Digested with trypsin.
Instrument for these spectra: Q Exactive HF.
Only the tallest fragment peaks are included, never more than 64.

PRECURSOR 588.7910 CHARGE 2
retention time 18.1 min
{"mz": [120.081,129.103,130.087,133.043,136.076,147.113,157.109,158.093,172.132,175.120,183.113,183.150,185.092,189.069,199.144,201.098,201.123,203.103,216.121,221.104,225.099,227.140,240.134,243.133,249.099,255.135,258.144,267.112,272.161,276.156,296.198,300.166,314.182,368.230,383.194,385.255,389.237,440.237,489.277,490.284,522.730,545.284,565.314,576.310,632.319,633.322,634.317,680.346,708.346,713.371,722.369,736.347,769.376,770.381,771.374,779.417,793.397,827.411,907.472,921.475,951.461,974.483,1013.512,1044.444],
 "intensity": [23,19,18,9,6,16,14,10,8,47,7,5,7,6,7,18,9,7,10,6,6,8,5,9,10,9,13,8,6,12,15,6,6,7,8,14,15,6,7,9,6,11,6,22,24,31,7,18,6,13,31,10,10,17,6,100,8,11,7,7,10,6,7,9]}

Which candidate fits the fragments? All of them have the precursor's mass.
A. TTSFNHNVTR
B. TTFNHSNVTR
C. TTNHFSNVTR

Option B: TTFNHSNVTR. For the b and y ions, the match counts are 4 for A, 7 for B and 5 for C.

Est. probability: 0.99
Assigned peaks: {"120.081": "immonium F", "157.109": "y1-H2O", "158.093": "y1-NH3", "175.120": "y1", "185.092": "b2-H2O", "203.103": "b2", "489.277": "y4", "576.310": "y5", "713.371": "y6", "827.411": "y7", "974.483": "y8"}
Probable co-eluting peptide: MGGC[Carbamidomethyl]HSC[Carbamidomethyl]PIR (2+), giving b2 189.069, y3 385.255, y4 545.284, y5 632.319, y6 769.376